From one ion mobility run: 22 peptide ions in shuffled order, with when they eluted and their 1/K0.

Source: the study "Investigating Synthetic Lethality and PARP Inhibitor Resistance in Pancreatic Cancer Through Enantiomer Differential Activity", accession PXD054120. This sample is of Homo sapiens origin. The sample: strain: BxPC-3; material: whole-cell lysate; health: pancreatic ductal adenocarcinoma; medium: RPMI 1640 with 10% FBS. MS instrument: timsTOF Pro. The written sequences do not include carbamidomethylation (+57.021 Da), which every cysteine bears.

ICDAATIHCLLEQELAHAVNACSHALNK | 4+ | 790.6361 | 45.2 min | 1.006
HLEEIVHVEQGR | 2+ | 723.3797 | 21.2 min | 1.042
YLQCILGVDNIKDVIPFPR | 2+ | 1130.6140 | 52.3 min | 1.273
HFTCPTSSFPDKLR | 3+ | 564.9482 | 25.4 min | 0.891
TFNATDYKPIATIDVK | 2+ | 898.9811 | 34.5 min | 1.151
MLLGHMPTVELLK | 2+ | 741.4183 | 42.3 min | 1.052
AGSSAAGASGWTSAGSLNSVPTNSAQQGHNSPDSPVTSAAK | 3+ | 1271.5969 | 30.4 min | 1.080
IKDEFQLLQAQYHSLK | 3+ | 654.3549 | 34.8 min | 0.920
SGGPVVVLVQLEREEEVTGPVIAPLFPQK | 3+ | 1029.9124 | 58.3 min | 1.237
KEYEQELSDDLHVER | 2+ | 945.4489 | 27.2 min | 1.119
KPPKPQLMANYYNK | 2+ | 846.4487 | 20.7 min | 1.088
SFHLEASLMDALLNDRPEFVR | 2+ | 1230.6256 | 52.3 min | 1.378
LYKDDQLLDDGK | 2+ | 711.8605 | 24.1 min | 1.007
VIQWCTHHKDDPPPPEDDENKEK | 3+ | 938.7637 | 16.9 min | 1.024
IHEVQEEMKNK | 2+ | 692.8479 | 12.4 min | 0.998
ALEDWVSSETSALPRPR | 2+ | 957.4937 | 40.3 min | 1.193
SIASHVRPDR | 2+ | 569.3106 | 11.9 min | 0.894
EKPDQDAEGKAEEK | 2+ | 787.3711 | 7.5 min | 1.006
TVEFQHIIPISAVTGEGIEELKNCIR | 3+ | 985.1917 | 49.0 min | 1.208
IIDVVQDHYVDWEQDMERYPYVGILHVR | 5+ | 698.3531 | 48.7 min | 0.959
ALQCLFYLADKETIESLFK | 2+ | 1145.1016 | 56.9 min | 1.313
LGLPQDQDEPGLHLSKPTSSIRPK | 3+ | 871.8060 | 28.7 min | 0.973